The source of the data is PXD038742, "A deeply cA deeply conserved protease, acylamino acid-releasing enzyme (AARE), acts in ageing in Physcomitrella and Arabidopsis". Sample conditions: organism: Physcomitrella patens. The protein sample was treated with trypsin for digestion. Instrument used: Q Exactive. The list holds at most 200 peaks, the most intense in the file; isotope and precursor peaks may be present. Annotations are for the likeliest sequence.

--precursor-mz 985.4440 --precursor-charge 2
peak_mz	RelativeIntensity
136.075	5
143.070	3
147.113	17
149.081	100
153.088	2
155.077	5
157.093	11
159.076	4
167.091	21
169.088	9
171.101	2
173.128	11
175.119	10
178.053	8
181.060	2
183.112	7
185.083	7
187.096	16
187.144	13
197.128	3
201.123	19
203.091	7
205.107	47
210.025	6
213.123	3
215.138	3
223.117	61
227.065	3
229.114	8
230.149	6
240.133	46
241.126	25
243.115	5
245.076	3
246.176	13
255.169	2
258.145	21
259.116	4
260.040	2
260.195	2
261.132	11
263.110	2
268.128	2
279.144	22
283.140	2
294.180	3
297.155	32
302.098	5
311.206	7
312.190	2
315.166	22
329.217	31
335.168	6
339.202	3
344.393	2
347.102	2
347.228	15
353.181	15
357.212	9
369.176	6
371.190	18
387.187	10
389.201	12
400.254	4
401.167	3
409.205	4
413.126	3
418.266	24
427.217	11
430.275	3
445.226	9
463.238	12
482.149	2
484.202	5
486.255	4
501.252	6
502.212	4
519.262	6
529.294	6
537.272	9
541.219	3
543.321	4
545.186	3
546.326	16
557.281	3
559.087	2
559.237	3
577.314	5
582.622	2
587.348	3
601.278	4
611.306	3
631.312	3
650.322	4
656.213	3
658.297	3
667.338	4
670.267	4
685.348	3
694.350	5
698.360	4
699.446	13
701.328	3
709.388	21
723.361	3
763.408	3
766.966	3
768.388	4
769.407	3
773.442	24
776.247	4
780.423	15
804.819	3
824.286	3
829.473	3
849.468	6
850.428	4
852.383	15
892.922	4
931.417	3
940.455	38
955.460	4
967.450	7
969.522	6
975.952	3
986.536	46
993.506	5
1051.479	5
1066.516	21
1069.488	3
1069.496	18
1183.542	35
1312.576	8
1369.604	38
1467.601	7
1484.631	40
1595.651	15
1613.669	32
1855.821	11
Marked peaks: 147.113 = y1 +K, 347.228 = y3 +TV, 418.266 = y4 +A, 546.326 = y5 +Q, 709.388 = y6 +Y, 780.423 = y7 +A, 940.455 = y8 +C(cam), 1069.496 = y9 +E, 1183.542 = y10 +N, 1312.576 = y11 +E, 1369.604 = y12 +G, 1484.631 = y13 +D, 1613.669 = y14 +E, 201.123 = b2 +VT, 258.145 = b3 +G, 357.212 = b4 +V, 486.255 = b5 +E, 601.278 = b6 +D, 658.297 = b7 +G, 329.217 = y3-H2O, 400.254 = y4-H2O, 529.294 = y5-NH3, 1051.479 = y9-H2O, 1467.601 = y13-NH3, 1595.651 = y14-H2O, 183.112 = b2-H2O, 240.133 = b3-H2O, 339.202 = b4-H2O, 173.128 = a2, 230.149 = a3, 302.098 = internal-EDG, 387.187 = internal-TGVE, 401.167 = internal-GVED, 136.075 = immonium Y
Hits: {"VTGVEDGENEC(cam)AYQATVK": "high"}
Modifications: carbamidomethylation on C11
Formula: C81H128N22O33S
Monoisotopic mass: 1968.8735 Da
Error: -0.0 ppm
Cleavages seen: 15 of 17